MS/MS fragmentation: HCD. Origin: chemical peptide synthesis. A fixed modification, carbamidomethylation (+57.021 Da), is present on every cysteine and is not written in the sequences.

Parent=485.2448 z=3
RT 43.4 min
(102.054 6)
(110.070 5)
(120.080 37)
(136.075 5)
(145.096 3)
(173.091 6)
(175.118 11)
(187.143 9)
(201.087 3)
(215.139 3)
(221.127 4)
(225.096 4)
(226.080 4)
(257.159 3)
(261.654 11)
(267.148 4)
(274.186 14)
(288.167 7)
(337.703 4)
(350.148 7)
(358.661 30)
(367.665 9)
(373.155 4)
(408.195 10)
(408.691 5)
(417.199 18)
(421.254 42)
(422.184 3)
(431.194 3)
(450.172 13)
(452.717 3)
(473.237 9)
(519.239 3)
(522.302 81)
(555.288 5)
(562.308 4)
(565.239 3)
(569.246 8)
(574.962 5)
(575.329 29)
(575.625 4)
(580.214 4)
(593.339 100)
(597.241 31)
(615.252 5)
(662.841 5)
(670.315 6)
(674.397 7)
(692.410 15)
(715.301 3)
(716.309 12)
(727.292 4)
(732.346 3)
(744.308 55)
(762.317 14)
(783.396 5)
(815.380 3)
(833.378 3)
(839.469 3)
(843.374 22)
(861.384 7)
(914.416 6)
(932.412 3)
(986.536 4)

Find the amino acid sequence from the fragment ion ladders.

Precursor: m/z 485.2448; charge: 3+; neutral mass: 1452.713 Da.

y series, C-terminal residue first, counted from water plus a proton (19.018):
y1 175.118: +156.100 = R
y2 274.186: +99.068 = V
y3 421.254: +147.068 = F
y4 522.302: +101.048 = T
y5 593.339: +71.037 = A
y6 692.410: +99.071 = V
y7 839.469: +147.059 = F
y8 986.536: +147.067 = F
Delta (MH+ - last y): 467.18 = a gap, left open

From a start of one proton (1.007), the b ions read from the N-terminal end:
b? 615.252: +614.245 = a gap, left open
b? 762.317: +147.065 = F
b? 861.384: +99.067 = V

Sequence with mass gaps: (467.18 Da)FFVATFVR.

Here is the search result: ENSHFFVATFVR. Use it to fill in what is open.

ENSH weighs 467.176, for the gap of 467.18.
Peptide mass: 1452.715 Da (calculated).

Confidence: 0.99
Fragment ions:
| m/z | ion |
|---|---|
| 102.05 | a_1 |
| 110.07 | H immonium |
| 120.08 | F immonium |
| 145.10 | int(AT-CO) |
| 173.09 | int(AT) |
| 175.12 | y_1 |
| 225.10 | int(SH) |
| 226.08 | b_2-H2O |
| 257.16 | y_2-NH3 |
| 261.65 | y_4^2+ |
| 274.19 | y_2 |
| 288.17 | y_5-H2O^2+ |
| 337.70 | y_6-H2O^2+ |
| 421.25 | y_3 |
| 431.19 | b_7^2+ |
| 450.17 | b_4-H2O |
| 522.30 | y_4 |
| 562.31 | y_9^2+ |
| 575.33 | y_5-H2O |
| 593.34 | y_5 |
| 597.24 | b_5-H2O |
| 615.25 | b_5 |
| 662.84 | y_11^2+ |
| 674.40 | y_6-H2O |
| 692.41 | y_6 |
| 744.31 | b_6-H2O |
| 762.32 | b_6 |
| 839.47 | y_7 |
| 843.37 | b_7-H2O |
| 861.38 | b_7 |
| 914.42 | b_8-H2O |
| 986.54 | y_8 |